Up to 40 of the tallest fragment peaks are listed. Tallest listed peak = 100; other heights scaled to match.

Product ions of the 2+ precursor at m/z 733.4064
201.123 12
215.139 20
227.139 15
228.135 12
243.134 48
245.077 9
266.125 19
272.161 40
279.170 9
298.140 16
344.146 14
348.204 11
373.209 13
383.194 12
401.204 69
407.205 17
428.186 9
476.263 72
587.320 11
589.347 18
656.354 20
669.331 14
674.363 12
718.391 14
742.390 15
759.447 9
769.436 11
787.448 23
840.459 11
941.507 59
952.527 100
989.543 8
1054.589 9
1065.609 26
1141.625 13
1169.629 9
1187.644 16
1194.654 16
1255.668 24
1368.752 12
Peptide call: SAIEIPLHQPTLF (0.99)
Molecular formula: C69H108N16O19; Calculated mass: 1464.7977 Da; Error: +0.4 ppm; Backbone bonds with an ion: 6 of 12; Protein's organism: Saccharomyces cerevisiae; Specificity: one end was not made by the enzyme; Order taken from the database: S1-I3, P6-L7, H8-Q9, P10-T11, L12-F13
Assignments: {"272.16": "b3", "279.17": "y2", "348.20": "internal-PLH", "373.21": "a4", "383.19": "b4-H2O", "401.20": "b4", "476.26": "internal-PLHQ", "587.32": "y5-H2O", "674.36": "internal-PLHQPT", "742.39": "y6", "952.53": "y8", "989.54": "b9", "1065.61": "y9", "1169.63": "b11-H2O", "1187.64": "b11", "1194.65": "y10"}

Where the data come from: Taxon: Saccharomyces cerevisiae. Sample conditions: material: affinity pull-down eluate. Proteins were proteolysed with trypsin. Spectrometer: Orbitrap Fusion Lumos. Fragment m/z values are singly charged equivalents where a charge could be assigned, and as recorded otherwise.